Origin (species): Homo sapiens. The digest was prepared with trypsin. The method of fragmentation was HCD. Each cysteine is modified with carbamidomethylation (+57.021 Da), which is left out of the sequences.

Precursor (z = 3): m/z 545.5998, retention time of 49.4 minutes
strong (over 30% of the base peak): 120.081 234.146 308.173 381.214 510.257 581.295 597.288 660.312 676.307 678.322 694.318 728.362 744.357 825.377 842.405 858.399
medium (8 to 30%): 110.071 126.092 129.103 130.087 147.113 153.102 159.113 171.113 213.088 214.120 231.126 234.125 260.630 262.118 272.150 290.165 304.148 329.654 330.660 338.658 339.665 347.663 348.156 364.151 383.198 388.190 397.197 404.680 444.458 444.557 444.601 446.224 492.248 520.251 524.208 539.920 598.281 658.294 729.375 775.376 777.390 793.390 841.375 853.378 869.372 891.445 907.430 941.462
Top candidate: (ac)-KHPDSSVNFAEFSK
Reliability: high, 99%
Not ruled out: n/a
Formula: C73H107N19O24 | Monoisotopic mass: 1633.7736 Da | Error: +2.4 ppm | Share of listed intensity explained: 61% | Source protein: High mobility group protein B2 (HMGB2, P26583) | Location: 30-43 | Taxon: Homo sapiens | Observed mass: 1633.778 Da | Residues the ladder does not order: P3-D4
Peaks accounted for:
immonium H 110.07
immonium F 120.08
y1-H2O 129.10
y1-NH3 130.09
y1 147.11
b1 171.11
internal PD 213.09
internal VN 214.12
internal NF-CO 234.13
y2 234.15
b4++ 260.63
internal NF 262.12
b2-H2O 290.17
b5++ 304.15
b2 308.17
b6-H2O++ 338.66
b6++ 347.66
internal FAE 348.16
internal EFS 364.15
y3 381.21
b7++ 397.20
y4-H2O 492.25
y4 510.26
b4 520.25
precursor-NH3+++ 539.92
y5 581.30
b6-H2O 676.31
b6 694.32
y6 728.36
b7-H2O 775.38
b7 793.39
y7-NH3 825.38
y7 842.41
b8 907.43